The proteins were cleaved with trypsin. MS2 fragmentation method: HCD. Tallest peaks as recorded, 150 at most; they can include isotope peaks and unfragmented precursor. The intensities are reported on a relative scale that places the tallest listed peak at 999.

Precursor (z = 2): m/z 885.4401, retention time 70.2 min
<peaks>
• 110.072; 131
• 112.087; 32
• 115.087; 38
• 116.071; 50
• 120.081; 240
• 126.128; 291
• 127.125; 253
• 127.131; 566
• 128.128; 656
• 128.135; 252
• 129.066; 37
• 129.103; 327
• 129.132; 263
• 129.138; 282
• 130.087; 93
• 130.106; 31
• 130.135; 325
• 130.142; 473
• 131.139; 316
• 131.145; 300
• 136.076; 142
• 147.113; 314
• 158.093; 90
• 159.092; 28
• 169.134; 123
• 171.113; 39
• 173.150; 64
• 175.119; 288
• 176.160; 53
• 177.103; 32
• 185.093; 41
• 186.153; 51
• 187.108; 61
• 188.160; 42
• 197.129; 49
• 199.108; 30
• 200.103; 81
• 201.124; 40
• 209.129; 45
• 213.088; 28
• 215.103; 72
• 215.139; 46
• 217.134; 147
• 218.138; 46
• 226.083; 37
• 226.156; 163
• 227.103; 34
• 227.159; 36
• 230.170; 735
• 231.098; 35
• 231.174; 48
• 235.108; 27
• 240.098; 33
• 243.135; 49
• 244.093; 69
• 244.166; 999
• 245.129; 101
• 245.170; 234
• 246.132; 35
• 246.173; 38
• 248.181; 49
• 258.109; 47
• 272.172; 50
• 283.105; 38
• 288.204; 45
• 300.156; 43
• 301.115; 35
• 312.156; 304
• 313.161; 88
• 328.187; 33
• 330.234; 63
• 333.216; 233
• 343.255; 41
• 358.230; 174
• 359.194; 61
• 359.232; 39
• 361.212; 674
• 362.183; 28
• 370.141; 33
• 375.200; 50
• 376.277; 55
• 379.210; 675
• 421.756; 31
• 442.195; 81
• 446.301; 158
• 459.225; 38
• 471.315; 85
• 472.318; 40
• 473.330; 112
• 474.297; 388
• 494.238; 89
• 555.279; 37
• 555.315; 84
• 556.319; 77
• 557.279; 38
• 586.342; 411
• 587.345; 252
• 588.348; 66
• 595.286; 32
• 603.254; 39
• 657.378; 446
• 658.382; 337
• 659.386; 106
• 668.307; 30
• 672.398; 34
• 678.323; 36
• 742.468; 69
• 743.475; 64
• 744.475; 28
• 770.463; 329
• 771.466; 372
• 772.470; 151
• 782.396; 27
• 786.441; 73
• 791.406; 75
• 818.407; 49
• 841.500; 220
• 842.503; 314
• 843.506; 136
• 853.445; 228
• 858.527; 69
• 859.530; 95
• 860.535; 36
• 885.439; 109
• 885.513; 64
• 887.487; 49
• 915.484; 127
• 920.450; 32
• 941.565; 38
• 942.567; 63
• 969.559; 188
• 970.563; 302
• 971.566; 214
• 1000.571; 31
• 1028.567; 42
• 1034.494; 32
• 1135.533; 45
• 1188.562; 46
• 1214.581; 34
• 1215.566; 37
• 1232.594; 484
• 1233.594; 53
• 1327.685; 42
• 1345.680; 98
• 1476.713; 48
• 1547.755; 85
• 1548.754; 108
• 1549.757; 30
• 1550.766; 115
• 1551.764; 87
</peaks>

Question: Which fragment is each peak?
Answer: 175.12: y(1), 379.21: y(3), 494.24: y(4), 595.29: y(5), 361.21: b(1), 474.30: b(2), 672.40: b(4), 786.44: b(5), 915.48: b(6), 1028.57: b(7), 158.09: y(1)-17, 362.18: y(3)-17, 678.32: y(6)-64, 791.41: y(7)-64, 920.45: y(8)-64, 1034.49: y(9)-64, 1232.59: y(11)-64, 1345.68: y(12)-64, 1327.69: b(10)-64, 333.22: a(1), 446.30: a(2), 887.49: a(6), 1000.57: a(7), 853.45: precursor-64(2+), 885.44: precursor(2+), 442.20: int. PTNE, 555.28: int. PTNEL, 112.09: immonium R-17, 120.08: immonium F, 230.17: intact tag, 126.13: reporter, 127.13: reporter, 127.13: reporter, 128.13: reporter, 128.14: reporter, 129.13: reporter, 129.14: reporter, 130.14: reporter, 130.14: reporter, 131.14: reporter, 131.15: reporter, 231.17: intact tag iso1, 1233.59: y(11)-64 iso1

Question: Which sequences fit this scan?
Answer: (+229.16)-MIPTNELM(+15.99)TDGFR
Assignment confidence: almost certain
Also possible: none

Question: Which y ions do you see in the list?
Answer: y1, y3, y4 and y5.